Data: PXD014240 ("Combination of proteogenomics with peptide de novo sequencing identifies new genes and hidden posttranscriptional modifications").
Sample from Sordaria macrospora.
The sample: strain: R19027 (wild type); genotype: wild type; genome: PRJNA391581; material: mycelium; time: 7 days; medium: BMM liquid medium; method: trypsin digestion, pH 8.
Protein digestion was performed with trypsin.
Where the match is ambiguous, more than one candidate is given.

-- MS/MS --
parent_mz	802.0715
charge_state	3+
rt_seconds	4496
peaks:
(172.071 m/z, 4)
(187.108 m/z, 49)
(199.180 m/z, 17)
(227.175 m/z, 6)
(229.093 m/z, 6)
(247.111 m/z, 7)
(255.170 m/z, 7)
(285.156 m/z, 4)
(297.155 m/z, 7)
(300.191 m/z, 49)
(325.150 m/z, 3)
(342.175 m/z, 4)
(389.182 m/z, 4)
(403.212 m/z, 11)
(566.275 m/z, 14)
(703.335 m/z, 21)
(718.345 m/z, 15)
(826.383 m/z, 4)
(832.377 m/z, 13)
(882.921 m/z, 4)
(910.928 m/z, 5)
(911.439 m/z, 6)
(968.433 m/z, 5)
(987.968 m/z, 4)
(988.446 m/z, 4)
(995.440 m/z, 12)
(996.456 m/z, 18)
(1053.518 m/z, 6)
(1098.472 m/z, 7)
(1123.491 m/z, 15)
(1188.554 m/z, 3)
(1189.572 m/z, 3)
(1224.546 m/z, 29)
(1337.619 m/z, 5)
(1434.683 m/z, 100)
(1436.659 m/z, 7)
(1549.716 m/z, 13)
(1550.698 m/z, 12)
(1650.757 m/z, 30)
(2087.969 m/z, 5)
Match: SVLIGNGLTDPLTQYEHYRPM
Confidence: 99%
Precursor error: +1.4 ppm | Matched intensity: 78% | Cleavages seen: 15 of 20 | From protein: Carboxypeptidase (SMACR_01911, A0A8S8ZX07) | Organism: Sordaria macrospora | Measured neutral mass: 2403.193 Da
Explained peaks: 1434.68 -> y(11), 300.19 -> b(3), 187.11 -> b(2), 1650.76 -> y(13), 1224.55 -> y(9), 703.34 -> y(5), 199.18 -> int. LI-CO, 1123.49 -> y(8), 566.28 -> y(4), 1549.72 -> y(12), 832.38 -> y(6), 995.44 -> y(7), 403.21 -> y(3), 247.11 -> y(2), 227.18 -> int. LI, 229.09 -> int. GNG, 2087.97 -> y(18)-NH3, 910.93 -> y(15)^2, 1337.62 -> y(10), 342.18 -> int. IGNG, 285.16 -> int. IGN, 172.07 -> int. GN